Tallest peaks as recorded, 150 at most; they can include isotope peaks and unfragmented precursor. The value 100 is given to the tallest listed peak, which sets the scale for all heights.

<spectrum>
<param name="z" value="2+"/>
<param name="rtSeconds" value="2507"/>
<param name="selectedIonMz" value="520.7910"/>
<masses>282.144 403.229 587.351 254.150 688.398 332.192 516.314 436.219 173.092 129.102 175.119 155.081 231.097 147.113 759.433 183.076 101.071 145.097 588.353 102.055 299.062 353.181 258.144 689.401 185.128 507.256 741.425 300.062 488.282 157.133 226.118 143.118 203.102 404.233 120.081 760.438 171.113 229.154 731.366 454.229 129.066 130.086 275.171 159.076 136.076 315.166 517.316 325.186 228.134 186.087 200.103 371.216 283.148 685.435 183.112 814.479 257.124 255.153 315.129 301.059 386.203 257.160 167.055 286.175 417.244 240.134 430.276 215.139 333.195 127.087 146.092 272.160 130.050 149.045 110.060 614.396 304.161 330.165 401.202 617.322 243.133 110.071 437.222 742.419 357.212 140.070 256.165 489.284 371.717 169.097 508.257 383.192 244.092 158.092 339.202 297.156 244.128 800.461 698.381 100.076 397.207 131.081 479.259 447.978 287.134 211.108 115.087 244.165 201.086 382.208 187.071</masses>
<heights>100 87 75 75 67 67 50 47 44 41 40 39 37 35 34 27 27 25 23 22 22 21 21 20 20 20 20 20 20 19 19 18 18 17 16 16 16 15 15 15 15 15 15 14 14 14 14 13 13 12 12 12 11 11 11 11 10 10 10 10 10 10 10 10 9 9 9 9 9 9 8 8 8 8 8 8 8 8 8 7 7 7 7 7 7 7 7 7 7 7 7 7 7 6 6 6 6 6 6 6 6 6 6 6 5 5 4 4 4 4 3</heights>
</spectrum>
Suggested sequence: (-17.03)-QAVATAIAGQK
Confidence: very strong
Modified residues: cyclisation to pyroglutamate on the N-terminus
Monoisotopic mass: 1039.5662 Da
Precursor error: +1.2 ppm
Explained intensity: 69%
Bonds covered: 9 of 10
Measured neutral mass: 1039.567 Da
Peak identities: y1 = 147.11; y2 = 275.17; y3 = 332.19; y4 = 403.23; y5 = 516.31; y6 = 587.35; y7 = 688.40; y8 = 759.43; b2 = 183.08; b3 = 282.14; b4 = 353.18; b5 = 454.23; y1-H2O = 129.10; y1-NH3 = 130.09; y2-H2O = 257.16; y2-NH3 = 258.14; y3-NH3 = 315.17; y4-NH3 = 386.20; y8-H2O = 741.43; y8-H2O 2+ = 371.22; b5-H2O = 436.22; b6-H2O = 507.26; a2 = 155.08; a3 = 254.15; a4 = 325.19; int(AG) = 129.07; int(AV-CO) = 143.12; int(AT-CO) = 145.10; int(AI-CO) = 157.13; int(GQ-CO) = 158.09; int(AV) = 171.11; int(AT) = 173.09; int(AI) = 185.13; int(GQ) = 186.09; int(ATA-H2O) = 226.12; int(ATA) = 244.13; int(AIA) = 256.17; int(AGQ) = 257.12; int(VAT) = 272.16; int(TAI) = 286.18; int(ATAI) = 357.21; imm(Q) = 101.07; a3 M+1 = 255.15; b3 M+1 = 283.15; y3 M+1 = 333.20; y8-H2O 2+ M+1 = 371.72; y4 M+1 = 404.23; b5-H2O M+1 = 437.22; b6-H2O M+1 = 508.26; y5 M+1 = 517.32; y6 M+1 = 588.35; y7 M+1 = 689.40; y8 M+1 = 760.44

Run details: Sample origin: Synechococcus elongatus PCC 7942 = FACHB-805. Experimental condition: strain: PCC 7942; material: isolated thylakoid membranes; genotype: wild type; medium: BG11; treatment: growth light (40 µmol photons m-2 s-1); time: 14 days. The digesting enzyme was trypsin. The experiment used Q Exactive as its mass spectrometer.